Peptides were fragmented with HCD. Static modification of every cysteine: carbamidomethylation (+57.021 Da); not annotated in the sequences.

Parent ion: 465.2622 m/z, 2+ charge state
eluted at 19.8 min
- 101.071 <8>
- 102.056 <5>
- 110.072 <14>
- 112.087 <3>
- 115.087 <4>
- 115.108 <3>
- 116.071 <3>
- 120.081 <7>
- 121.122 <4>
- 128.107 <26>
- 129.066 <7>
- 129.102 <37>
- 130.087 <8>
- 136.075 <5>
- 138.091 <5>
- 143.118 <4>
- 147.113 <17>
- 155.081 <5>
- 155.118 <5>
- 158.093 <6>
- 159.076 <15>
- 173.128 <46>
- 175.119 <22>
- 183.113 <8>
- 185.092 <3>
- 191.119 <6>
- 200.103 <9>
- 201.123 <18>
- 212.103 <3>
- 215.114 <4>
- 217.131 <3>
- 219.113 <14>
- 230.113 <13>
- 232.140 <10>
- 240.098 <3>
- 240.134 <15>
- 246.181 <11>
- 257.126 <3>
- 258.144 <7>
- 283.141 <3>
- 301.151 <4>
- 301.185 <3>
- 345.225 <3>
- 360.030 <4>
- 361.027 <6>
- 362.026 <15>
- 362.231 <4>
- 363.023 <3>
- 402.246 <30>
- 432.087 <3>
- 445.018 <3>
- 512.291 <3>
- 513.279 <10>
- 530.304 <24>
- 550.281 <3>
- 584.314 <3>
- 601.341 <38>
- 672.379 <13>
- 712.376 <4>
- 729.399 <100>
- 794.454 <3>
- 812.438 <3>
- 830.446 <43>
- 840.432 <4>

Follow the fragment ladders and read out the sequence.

A precursor at m/z 465.2622 with charge 2+ means a neutral mass of 928.510 Da.

Reading the y ions from the C-terminus, with water plus a proton (19.018) as the start:
y1 175.119: +156.101 = R
y2 232.140: +57.021 = G
y3 345.225: +113.085 = L/I
y4 402.246: +57.021 = G
y5 530.304: +128.058 = Q
y6 601.341: +71.037 = A
y7 672.379: +71.038 = A
y8 729.399: +57.020 = G
y9 830.446: +101.047 = T
What remains between the final y ion and the whole peptide (MH+)? 99.07 = V

In the b series, reading runs from the N-terminus and begins at a proton (1.007):
b2 201.123: +200.116 = possibly L/I + S, or T + V (order not shown)
b3 258.144: +57.021 = G

The peptide matched here is VTGAAQGIGR; its mass is calculated as 928.509 Da. The mass differences alone cannot distinguish L from I.

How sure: 99%
Marked peaks:
  729.399 y8
  173.128 a2
  830.446 y9
  601.341 y6
  402.246 y4
  530.304 y5
  175.119 y1
  201.123 b2
  240.134 b3-H2O
  159.076 internal TG
  672.379 y7
  230.113 internal TGA
  232.140 y2
  513.279 y5-NH3
  200.103 internal AQ
  101.071 immonium Q
  183.113 b2-H2O
  129.066 internal GA
  258.144 b3
  158.093 y1-NH3
  215.114 y2-NH3
  712.376 y8-NH3
  301.151 internal TGAA
  212.103 internal TGA-H2O
  812.438 y9-H2O
  584.314 y6-NH3
  112.087 immonium R-NH3
  345.225 y3
  257.126 internal AQG